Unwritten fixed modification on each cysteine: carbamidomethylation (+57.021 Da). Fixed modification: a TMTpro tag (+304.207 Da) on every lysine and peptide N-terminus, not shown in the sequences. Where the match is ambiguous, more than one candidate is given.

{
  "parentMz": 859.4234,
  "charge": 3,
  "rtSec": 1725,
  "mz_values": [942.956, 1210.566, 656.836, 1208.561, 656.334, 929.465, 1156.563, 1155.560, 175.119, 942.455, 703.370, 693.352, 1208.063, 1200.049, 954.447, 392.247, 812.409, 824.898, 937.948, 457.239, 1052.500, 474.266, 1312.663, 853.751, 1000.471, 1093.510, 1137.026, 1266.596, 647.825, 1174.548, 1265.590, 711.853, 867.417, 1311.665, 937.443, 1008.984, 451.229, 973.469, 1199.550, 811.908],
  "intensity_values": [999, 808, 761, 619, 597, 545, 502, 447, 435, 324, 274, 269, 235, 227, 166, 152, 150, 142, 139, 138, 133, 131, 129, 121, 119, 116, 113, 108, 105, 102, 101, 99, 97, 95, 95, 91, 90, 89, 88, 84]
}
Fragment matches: 175.119 = y1+ | 392.247 = b1+ | 457.239 = y4-NH3+ | 474.266 = y4+ | 647.825 = y12-NH3++ | 656.334 = y12++ | 656.836 = y12++ iso1 | 693.352 = b3+ | 703.370 = y7+ | 811.908 = y15++ | 812.409 = y15++ iso1 | 853.751 = prec-NH3+++ | 867.417 = b5+ | 929.465 = y9+ | 937.443 = b14++ | 937.948 = b14++ iso1 | 942.455 = y18++ | 954.447 = b6+ | 1155.560 = y11+ | 1156.563 = y11+ iso1 | 1265.590 = b9+ | 1266.596 = b9+ iso1 | 1311.665 = y12+ | 1312.663 = y12+ iso1
Best candidate: SWDSSSPVDRPEPEAASPTTR [almost certain]
Chemical formula: C103[13C]7H171N29[15N]2O40 | Intensity explained: 59% | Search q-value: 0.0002 | Protein's organism: Homo sapiens | Precursor neutral mass: 2575.248 Da | Order not shown by the fragments: W2-D3, P7-D9, P11-E12, P13-E14, A15-S17, P18-T20

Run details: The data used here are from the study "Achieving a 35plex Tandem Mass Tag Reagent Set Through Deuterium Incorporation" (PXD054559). The sample was prepared from Homo sapiens. Sample details: material: cells. Enzyme used for proteolysis: trypsin. The technique used to fragment the peptides was HCD.